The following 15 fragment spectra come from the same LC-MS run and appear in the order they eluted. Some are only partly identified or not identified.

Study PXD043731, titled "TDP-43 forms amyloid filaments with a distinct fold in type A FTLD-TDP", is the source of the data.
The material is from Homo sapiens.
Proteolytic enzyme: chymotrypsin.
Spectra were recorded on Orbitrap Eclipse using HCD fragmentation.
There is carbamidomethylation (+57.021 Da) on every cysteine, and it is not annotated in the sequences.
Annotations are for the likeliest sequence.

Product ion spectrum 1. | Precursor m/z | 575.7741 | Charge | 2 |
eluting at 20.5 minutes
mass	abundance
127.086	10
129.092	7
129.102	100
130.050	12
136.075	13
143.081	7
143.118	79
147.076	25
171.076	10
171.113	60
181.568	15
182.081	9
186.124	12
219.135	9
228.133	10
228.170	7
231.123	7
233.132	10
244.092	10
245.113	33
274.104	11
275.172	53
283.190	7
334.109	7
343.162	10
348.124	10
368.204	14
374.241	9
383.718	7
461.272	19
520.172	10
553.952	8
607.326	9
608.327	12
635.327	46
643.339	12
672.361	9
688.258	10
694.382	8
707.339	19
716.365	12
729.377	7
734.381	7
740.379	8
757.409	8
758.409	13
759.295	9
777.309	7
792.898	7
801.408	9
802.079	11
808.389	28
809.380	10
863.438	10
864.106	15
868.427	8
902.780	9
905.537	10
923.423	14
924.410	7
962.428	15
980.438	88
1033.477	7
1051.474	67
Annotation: y1-NH3 = 130.050, a2 = 143.118, y1 = 147.076, b2 = 171.113, b3 = 228.133, internal VK = 228.170, internal AGD = 244.092, internal GDT = 274.104, y2 = 275.172, internal MDS = 334.109, b4 = 343.162, internal DTM = 348.124, y3 = 374.241, y4 = 461.272, y6 = 707.339, b8-H2O = 759.295, b8 = 777.309, y7 = 808.389, y8 = 923.423, y9-H2O = 962.428, y9 = 980.438, y10-H2O = 1033.477, y10 = 1051.474
Leading candidate: VAGDTMDSVKQ 99%
Mods: none; Theoretical neutral mass: 1149.5336 Da; Matched intensity: 51%; Cleavages seen: 9 of 10; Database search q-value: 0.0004

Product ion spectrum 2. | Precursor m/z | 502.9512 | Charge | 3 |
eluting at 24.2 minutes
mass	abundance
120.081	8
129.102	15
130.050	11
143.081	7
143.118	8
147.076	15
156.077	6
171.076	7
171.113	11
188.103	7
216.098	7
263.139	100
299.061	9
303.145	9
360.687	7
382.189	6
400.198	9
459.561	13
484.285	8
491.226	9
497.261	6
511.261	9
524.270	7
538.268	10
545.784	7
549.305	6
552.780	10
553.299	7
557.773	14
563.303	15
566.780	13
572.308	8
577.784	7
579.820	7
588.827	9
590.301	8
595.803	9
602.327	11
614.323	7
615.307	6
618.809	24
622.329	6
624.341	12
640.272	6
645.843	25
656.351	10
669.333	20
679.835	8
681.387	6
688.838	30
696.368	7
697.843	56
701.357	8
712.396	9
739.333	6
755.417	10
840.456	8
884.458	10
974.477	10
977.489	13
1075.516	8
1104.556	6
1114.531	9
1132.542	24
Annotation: y1-NH3 = 130.050, y1 = 147.076, b4 = 484.285, b9++ = 553.299, b10-H2O++ = 579.820, b10++ = 588.827, b11++ = 624.341, b6 = 712.396, b7 = 840.456
Leading candidate: LRDVVEQHKAALQ 90%
Mods: none; Theoretical neutral mass: 1505.8314 Da; Matched intensity: 11%; Cleavages seen: 7 of 12; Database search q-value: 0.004

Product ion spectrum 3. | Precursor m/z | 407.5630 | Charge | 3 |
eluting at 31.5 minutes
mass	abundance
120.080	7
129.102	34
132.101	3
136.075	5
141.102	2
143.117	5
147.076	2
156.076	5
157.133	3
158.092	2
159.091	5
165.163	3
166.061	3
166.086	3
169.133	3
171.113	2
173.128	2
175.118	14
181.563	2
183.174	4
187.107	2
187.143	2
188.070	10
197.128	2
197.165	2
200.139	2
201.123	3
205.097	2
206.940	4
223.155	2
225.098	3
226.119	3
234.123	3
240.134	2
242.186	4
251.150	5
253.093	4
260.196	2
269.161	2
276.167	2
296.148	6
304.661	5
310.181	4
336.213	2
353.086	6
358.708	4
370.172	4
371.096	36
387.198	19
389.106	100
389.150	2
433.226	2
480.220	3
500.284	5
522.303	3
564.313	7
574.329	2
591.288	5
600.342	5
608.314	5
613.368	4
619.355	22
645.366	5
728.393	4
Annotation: y1-NH3 = 158.092, y1 = 175.118, b2-NH3 = 226.119, b5-NH3++ = 296.148, b5++ = 304.661, y3-NH3 = 370.172, y3 = 387.198, y7++ = 433.226, y4 = 500.284, b5-NH3 = 591.288, b5 = 608.314, y5 = 613.368, y6 = 728.393
Leading candidate: KNIHDIIPDR 99%
Mods: none; Theoretical neutral mass: 1219.6673 Da; Matched intensity: 18%; Cleavages seen: 6 of 9; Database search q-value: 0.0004

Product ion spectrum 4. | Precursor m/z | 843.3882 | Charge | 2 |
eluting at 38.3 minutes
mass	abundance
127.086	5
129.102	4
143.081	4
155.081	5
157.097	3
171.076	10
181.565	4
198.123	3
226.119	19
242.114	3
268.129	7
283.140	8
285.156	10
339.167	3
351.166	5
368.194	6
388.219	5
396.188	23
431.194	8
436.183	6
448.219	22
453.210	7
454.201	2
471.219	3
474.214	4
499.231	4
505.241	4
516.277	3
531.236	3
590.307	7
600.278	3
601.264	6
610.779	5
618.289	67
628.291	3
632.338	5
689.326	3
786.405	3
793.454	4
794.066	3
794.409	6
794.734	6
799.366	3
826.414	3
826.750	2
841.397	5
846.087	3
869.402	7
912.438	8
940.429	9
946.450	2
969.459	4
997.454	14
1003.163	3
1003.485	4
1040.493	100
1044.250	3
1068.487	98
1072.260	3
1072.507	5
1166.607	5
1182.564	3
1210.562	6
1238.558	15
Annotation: internal GP-CO = 127.086, internal AA = 143.081, internal GP = 155.081, internal GP[Oxidation] = 171.076, internal PQ-CO = 198.123, internal PQ = 226.119, internal P[Oxidation]GA = 242.114, internal GPP[Oxidation] = 268.129, internal GPQ = 283.140, internal PP[Oxidation]GA = 339.167, y3 = 351.166, internal P[Oxidation]GPQ = 396.188, y4-NH3 = 431.194, y4 = 448.219, internal P[Oxidation]GPQG = 453.210, b4 = 474.214, b11++ = 499.231, y5 = 505.241, b5 = 531.236, y6-NH3 = 601.264, b14-H2O++ = 610.779, y6 = 618.289, b6 = 628.291, y7 = 689.326, a9 = 841.397, b9 = 869.402, a10 = 912.438, b10 = 940.429, a11 = 969.459, b11 = 997.454, a12 = 1040.493, b12 = 1068.487, a14 = 1210.562, b14 = 1238.558
Leading candidate: M[Oxidation]GP[Oxidation]RGPP[Oxidation]GAAGAP[Oxidation]GPQGF 70%

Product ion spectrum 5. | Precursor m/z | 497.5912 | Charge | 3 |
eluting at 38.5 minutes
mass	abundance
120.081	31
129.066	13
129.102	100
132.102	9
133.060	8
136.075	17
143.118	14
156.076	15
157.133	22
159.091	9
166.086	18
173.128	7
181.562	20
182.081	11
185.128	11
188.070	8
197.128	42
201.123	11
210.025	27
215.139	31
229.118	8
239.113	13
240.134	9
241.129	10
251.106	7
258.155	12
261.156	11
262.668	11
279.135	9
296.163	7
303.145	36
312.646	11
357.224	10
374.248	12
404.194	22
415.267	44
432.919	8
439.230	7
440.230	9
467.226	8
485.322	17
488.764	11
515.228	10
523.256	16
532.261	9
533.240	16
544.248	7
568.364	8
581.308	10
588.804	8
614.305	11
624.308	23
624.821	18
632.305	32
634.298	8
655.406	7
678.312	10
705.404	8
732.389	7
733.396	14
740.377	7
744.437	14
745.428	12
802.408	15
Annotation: y1 = 132.102, a2 = 215.139, b3-H2O = 296.163, y8-H2O++ = 523.256, y8++ = 532.261, y9++ = 588.804, y10++ = 624.308, y5 = 678.312
Leading candidate: EIALEQKKEECL picked at isotope +1 75%

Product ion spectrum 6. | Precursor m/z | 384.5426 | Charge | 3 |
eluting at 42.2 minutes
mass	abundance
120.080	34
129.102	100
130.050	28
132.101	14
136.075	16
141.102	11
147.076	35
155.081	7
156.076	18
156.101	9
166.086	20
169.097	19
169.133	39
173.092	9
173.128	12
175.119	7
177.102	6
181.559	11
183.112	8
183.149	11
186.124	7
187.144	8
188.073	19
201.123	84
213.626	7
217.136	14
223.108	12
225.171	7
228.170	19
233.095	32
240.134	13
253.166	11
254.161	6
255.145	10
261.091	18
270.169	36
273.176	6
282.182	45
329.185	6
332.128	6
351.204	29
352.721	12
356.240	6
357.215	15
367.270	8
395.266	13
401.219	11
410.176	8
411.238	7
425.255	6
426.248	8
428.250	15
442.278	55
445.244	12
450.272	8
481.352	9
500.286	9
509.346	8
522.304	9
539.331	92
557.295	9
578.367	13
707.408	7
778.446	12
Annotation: immonium F = 120.080, y1 = 166.086, a2 = 217.136, y2 = 223.108, y3 = 351.204, y8-H2O++ = 445.244, y4 = 450.272, y5 = 578.367, y6 = 707.408, y7 = 778.446
Leading candidate: LMEAEKVKGF 90%
Mods: none; Theoretical neutral mass: 1150.6056 Da; Matched intensity: 14%; Cleavages seen: 7 of 9; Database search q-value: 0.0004

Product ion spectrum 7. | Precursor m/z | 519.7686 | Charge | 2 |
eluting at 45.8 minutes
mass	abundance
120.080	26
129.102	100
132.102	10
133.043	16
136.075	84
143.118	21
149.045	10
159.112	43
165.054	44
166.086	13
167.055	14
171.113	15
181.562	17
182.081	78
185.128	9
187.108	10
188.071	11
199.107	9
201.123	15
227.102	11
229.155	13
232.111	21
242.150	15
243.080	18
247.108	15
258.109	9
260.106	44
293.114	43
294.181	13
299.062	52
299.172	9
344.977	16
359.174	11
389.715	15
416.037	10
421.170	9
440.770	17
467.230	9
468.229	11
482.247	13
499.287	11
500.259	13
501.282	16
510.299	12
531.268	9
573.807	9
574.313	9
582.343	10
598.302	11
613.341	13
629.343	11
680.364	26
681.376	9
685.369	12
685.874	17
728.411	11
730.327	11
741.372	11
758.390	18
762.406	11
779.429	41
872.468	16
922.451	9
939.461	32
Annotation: immonium C(cam) = 133.043, immonium Y = 136.075, y1 = 182.081, a2 = 232.111, b2 = 260.106, y2-H2O = 293.114, b3 = 359.174, y3-H2O = 421.170, internal KLQE = 499.287, internal CVKL = 501.282, b5-H2O = 582.343, y5 = 680.364, b6 = 728.411, y6-NH3 = 762.406, y6 = 779.429, y7 = 939.461
Leading candidate: VCVKLQEY 99%
Mods: only the fixed ones; Theoretical neutral mass: 1037.5216 Da; Matched intensity: 37%; Cleavages seen: 5 of 7; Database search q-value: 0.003

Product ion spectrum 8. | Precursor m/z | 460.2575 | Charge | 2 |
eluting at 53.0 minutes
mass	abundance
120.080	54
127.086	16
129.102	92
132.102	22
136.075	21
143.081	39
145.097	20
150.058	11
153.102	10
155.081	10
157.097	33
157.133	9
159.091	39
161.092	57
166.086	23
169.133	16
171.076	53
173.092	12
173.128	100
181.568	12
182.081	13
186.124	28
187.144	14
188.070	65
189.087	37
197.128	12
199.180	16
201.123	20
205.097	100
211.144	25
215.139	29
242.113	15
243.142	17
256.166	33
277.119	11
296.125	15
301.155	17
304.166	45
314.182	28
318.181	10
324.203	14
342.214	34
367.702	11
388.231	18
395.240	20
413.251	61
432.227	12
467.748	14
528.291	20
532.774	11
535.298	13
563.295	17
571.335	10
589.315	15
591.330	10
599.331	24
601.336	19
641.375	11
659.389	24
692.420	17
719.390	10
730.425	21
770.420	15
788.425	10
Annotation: y1 = 132.102, immonium W = 159.091, a2 = 161.092, b2-H2O = 171.076, b2 = 189.087, b3-H2O = 242.113, y2 = 318.181, b7 = 601.336, y6 = 659.389, y7 = 730.425
Leading candidate: STAGGKVWL picked at isotope +1 99%
Mods: none; Theoretical neutral mass: 917.4971 Da; Matched intensity: 18%; Cleavages seen: 4 of 8; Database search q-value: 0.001

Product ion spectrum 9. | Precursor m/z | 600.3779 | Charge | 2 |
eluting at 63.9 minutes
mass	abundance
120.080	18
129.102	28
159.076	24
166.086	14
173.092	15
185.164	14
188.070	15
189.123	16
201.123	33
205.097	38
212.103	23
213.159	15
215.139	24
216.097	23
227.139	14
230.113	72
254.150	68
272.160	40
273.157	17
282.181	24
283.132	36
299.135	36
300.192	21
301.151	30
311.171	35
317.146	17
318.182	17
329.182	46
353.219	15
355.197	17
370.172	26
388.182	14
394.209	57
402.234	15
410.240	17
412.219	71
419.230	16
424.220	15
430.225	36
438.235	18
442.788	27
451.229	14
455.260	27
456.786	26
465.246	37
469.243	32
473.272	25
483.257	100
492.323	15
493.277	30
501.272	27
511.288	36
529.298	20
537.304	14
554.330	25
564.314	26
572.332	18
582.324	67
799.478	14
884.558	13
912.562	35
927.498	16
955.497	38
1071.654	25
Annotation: y2 = 189.123, b8++ = 456.786, b7 = 799.478, b8 = 912.562, y10 = 1071.654
Leading candidate: KSINRSLIVGL 35%

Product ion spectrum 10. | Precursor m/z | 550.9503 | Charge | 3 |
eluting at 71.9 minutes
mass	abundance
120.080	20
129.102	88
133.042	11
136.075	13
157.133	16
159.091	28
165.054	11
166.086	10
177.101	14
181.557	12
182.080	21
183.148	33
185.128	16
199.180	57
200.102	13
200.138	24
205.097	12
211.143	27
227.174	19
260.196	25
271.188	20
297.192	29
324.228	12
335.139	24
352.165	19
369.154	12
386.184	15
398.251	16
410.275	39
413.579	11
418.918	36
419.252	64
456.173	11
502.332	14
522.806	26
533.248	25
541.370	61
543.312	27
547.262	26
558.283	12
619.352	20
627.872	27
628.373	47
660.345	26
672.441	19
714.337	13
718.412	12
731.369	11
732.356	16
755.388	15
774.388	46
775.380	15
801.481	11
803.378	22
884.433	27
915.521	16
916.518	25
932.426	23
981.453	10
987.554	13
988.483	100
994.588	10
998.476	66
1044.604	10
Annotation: immonium C(cam) = 133.042, y2 = 260.196, b3 = 398.251, b4 = 558.283, y5 = 619.352, b6-H2O = 714.337, y6 = 718.412, b6 = 732.356, b7 = 803.378, b8 = 932.426, y9-NH3 = 988.483
Leading candidate: RQLCSSAEVDMIKL picked at isotope +1 99%
Mods: only the fixed ones; Theoretical neutral mass: 1648.8277 Da; Matched intensity: 17%; Cleavages seen: 7 of 13; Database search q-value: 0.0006

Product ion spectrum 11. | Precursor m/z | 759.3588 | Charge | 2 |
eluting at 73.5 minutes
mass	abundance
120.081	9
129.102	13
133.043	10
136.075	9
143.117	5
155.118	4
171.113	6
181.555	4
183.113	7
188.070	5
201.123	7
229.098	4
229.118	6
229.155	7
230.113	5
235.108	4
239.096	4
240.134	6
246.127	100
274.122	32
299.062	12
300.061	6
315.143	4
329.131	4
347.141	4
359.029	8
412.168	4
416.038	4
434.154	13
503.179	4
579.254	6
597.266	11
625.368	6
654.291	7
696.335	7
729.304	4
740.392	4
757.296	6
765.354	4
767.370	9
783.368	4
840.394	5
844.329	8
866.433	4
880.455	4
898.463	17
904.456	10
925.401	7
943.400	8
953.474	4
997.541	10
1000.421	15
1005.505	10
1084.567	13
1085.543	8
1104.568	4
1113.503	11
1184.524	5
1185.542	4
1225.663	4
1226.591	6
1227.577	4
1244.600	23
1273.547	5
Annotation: a1 = 133.043, internal VA-CO = 143.117, internal VA = 171.113, a2 = 246.127, b2 = 274.122, internal CSV-H2O = 329.131, internal CSV = 347.141, b3 = 434.154, b4-H2O = 503.179, y6 = 625.368, y7 = 740.392, y9-H2O = 880.455, y9 = 898.463, y10 = 997.541, y11 = 1084.567, y12-H2O = 1226.591, y12 = 1244.600, b12 = 1273.547
Leading candidate: CICSVASDHSVGLL 99%
Mods: only the fixed ones; Theoretical neutral mass: 1516.7014 Da; Matched intensity: 47%; Cleavages seen: 7 of 13; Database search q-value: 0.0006

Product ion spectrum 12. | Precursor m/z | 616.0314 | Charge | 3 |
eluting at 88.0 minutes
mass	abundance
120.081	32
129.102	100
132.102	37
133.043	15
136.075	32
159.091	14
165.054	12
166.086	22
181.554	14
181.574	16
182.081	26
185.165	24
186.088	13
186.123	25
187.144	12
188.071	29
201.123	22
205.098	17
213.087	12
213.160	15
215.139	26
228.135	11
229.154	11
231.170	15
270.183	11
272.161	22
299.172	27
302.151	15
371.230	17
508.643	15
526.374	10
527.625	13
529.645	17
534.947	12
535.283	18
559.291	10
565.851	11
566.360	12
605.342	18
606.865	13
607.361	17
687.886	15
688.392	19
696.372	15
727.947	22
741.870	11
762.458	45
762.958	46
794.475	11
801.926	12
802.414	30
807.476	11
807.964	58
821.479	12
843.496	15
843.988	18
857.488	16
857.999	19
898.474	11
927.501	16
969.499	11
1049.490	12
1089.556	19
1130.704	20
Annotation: y1 = 132.102, immonium C(cam) = 133.043, a2 = 185.165, b2 = 213.160, internal GLG = 228.135, y2 = 231.170, b3 = 270.183, internal IGSL = 371.230, b5 = 526.374, b11++ = 565.851, internal PIGSLH = 605.342, b15++ = 727.947, b16++ = 807.964, b17++ = 857.488, y17-NH3++ = 857.999, b11 = 1130.704
Leading candidate: IVGKKPIGSLHPGLGCVL picked at isotope +1 90%
Mods: only the fixed ones; Theoretical neutral mass: 1844.0706 Da; Matched intensity: 25%; Cleavages seen: 7 of 17; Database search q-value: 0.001

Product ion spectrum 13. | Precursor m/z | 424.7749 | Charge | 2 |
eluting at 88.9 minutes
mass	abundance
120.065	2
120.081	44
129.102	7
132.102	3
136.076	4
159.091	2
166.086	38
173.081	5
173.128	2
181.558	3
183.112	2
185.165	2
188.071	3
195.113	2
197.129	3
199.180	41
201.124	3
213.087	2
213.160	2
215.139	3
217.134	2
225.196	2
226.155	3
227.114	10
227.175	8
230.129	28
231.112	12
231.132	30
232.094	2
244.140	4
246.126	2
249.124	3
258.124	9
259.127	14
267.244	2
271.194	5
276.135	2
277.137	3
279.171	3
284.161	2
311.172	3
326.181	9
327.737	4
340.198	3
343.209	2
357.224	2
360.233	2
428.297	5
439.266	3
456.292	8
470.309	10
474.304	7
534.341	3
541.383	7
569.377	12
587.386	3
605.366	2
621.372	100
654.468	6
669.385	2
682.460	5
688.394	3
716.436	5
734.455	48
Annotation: immonium F = 120.081, y1 = 166.086, internal LS-CO = 173.128, internal LS-H2O = 183.112, internal VL-CO = 185.165, a2 = 199.180, internal LS = 201.124, internal VL = 213.160, b2 = 227.175, internal SR = 244.140, y2 = 279.171, internal SRV = 343.209, internal LSR = 357.224, internal LSRV = 456.292, b4 = 470.309, y4 = 534.341, a5 = 541.383, b5 = 569.377, y5 = 621.372, a6 = 654.468, b6 = 682.460, y6 = 734.455
Leading candidate: LLSRVLF picked at isotope +1 95%
Mods: none; Theoretical neutral mass: 846.5327 Da; Matched intensity: 61%; Cleavages seen: 6 of 6; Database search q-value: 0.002

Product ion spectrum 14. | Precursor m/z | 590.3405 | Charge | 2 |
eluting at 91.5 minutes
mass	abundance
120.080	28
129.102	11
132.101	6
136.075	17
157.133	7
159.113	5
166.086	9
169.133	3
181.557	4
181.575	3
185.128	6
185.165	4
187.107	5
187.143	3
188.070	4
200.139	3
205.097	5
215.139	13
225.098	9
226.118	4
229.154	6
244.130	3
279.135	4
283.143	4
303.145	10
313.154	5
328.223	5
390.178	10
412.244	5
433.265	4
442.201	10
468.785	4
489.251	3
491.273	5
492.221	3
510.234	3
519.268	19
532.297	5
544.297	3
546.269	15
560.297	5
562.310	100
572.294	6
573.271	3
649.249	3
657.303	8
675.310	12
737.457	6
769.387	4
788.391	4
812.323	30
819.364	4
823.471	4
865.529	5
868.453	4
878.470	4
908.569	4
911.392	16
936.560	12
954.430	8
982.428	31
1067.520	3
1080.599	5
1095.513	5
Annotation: y1 = 132.101, a2 = 159.113, y2-H2O = 185.128, b2 = 187.107, b3-H2O = 226.118, b3 = 244.130, y7++ = 412.244, y8++ = 468.785, y10-NH3++ = 532.297, y7 = 823.471, y8 = 936.560, y10 = 1080.599
Leading candidate: VSGIIQHIEAL 50%

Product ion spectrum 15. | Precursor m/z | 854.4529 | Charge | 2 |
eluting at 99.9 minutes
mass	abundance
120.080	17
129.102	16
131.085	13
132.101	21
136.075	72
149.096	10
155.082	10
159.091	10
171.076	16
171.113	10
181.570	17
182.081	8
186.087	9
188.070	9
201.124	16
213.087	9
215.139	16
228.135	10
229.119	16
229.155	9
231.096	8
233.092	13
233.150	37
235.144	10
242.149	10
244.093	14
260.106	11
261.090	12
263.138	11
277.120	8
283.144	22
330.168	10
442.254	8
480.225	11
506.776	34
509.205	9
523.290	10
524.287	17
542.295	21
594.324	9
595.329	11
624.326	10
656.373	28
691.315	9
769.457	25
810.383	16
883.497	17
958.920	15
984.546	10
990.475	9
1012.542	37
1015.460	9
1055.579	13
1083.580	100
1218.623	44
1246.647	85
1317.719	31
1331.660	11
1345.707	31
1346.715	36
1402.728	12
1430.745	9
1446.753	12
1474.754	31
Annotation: y1 = 132.101, immonium Y = 136.075, internal LG = 171.113, internal DI-CO = 201.124, internal ET-H2O = 213.087, y2-H2O = 215.139, internal IN = 228.135, internal DI = 229.119, internal ET = 231.096, y2 = 233.150, internal YV-CO = 235.144, internal NE = 244.093, internal YV = 263.138, internal LTD = 330.168, b8++ = 442.254, b9++ = 506.776, b10++ = 542.295, y5 = 624.326, b6 = 656.373, b7 = 769.457, b8 = 883.497, a9 = 984.546, b9 = 1012.542, a10 = 1055.579, b10 = 1083.580, b11 = 1246.647, a12 = 1317.719, b12 = 1345.707, b12 M+1 = 1346.715, a13 = 1446.753, b13 = 1474.754
Leading candidate: RLGLTDINEAYVETL picked at isotope +1 99%
Mods: none; Theoretical neutral mass: 1705.8887 Da; Matched intensity: 65%; Cleavages seen: 9 of 14; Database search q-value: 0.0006